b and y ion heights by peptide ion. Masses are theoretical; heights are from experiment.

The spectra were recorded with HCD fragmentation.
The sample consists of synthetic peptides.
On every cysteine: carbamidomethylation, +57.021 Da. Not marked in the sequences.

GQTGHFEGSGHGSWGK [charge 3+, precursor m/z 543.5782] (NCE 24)
147.113 6 y_1
186.087 29 b_2
204.134 5 y_2
287.135 7 b_3
336.167 13 y_6²⁺
364.677 4 y_7²⁺
390.214 2 y_3
408.193 2 y_8²⁺
436.704 14 y_9²⁺
477.246 2 y_4
481.215 3 b_5
501.225 4 y_10²⁺
534.267 14 y_5
548.234 13 b_11²⁺
574.760 15 y_11²⁺
576.745 3 b_12²⁺
620.260 2 b_13²⁺
628.284 2 b_6
643.289 23 y_12²⁺
671.326 3 y_6
671.800 41 y_13²⁺
713.300 9 b_14²⁺
722.324 100 y_14²⁺
741.811 10 b_15²⁺
757.326 5 b_7
814.348 1 b_8
872.401 3 y_9
901.380 2 b_9
958.401 3 b_10
1001.444 2 y_10
1148.512 3 y_11

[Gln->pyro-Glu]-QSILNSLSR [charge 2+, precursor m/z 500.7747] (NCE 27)
175.119 9 y_1
262.151 19 y_2
312.155 17 b_3
345.201 8 y_6²⁺
375.235 17 y_3
425.239 17 b_4
462.267 69 y_4
576.310 100 y_5
626.314 11 b_6
689.394 37 y_6

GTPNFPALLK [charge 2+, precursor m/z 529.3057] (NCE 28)
147.113 3 y_1
159.076 4 b_2
260.197 2 y_2
450.271 100 y_8²⁺
541.371 11 y_5
688.439 12 y_6
802.482 11 y_7
899.535 17 y_8

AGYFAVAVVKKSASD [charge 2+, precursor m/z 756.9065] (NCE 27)
221.077 10 y_2
292.129 36 b_3
379.146 3 y_4
439.198 28 b_4
452.759 3 y_9²⁺
502.293 9 y_10²⁺
507.241 26 y_5
510.235 62 b_5
537.811 18 y_11²⁺
609.303 39 b_6
611.346 57 y_12²⁺
635.336 38 y_6
646.872 18 b_13²⁺
680.340 26 b_7
690.388 15 b_14²⁺
692.877 17 y_13²⁺
721.388 9 y_14²⁺
734.404 53 y_7
779.409 21 b_8
833.473 46 y_8
878.477 9 b_9
904.510 100 y_9
1003.578 53 y_10
1074.615 37 y_11
1134.667 7 b_11
1221.699 9 b_12

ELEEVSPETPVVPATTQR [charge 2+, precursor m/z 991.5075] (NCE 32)
175.119 6 y_1
243.134 14 b_2
372.177 15 b_3
501.219 21 b_4
505.273 3 y_4
600.288 11 b_5
648.351 6 y_12²⁺
673.363 100 y_6
687.320 8 b_6
691.867 3 y_13²⁺
772.431 13 y_7
968.552 72 y_9
1014.463 3 b_9
1069.600 19 y_10
1198.643 3 y_11
1295.695 95 y_12
1382.727 43 y_13

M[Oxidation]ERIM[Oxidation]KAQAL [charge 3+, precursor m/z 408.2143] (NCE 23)
132.102 100 y_1
203.139 33 y_2
446.723 5 b_7²⁺
473.779 48 y_8²⁺
510.752 14 b_8²⁺
530.330 10 y_5
538.300 67 y_9²⁺
546.270 71 b_4
677.365 5 y_6
693.306 14 b_5

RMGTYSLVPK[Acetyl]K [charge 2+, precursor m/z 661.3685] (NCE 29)
147.113 8 y_1
317.218 9 y_2
405.202 1 b_7²⁺
414.271 100 y_3
513.340 3 y_4
696.313 4 b_6
809.397 13 b_7
908.466 80 b_8
1175.624 7 b_10

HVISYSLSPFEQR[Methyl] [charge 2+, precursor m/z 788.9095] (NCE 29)
189.135 3 y_1
237.135 66 b_2
317.193 7 y_2
350.219 18 b_3
437.251 6 b_4
570.788 3 y_9²⁺
600.314 5 b_5
687.346 5 b_6
690.357 16 y_5
777.389 19 y_6
800.430 5 b_7
887.462 5 b_8
890.473 11 y_7
977.505 24 y_8
1140.568 22 y_9
1227.600 43 y_10
1260.626 2 b_11
1340.684 100 y_11
1388.684 1 b_12
1439.753 10 y_12

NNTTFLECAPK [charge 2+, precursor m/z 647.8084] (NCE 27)
147.113 4 y_1
229.093 100 b_2
244.166 40 y_2
315.203 15 y_3
330.141 28 b_3
431.188 5 b_4
432.718 5 y_7²⁺
475.233 27 y_4
483.242 3 y_8²⁺
533.766 3 y_9²⁺
578.257 3 b_5
590.787 2 y_10²⁺
604.276 50 y_5
691.341 2 b_6
717.360 69 y_6
864.428 94 y_7
965.476 95 y_8
1066.524 66 y_9
1180.567 2 y_10

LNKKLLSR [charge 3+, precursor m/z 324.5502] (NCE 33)
175.119 62 y_1
262.151 35 y_2
308.711 4 y_5²⁺
356.229 2 b_3
372.758 7 y_6²⁺
375.235 56 y_3
429.780 6 y_7²⁺
484.324 2 b_4
488.319 100 y_4
616.414 82 y_5
744.509 3 y_6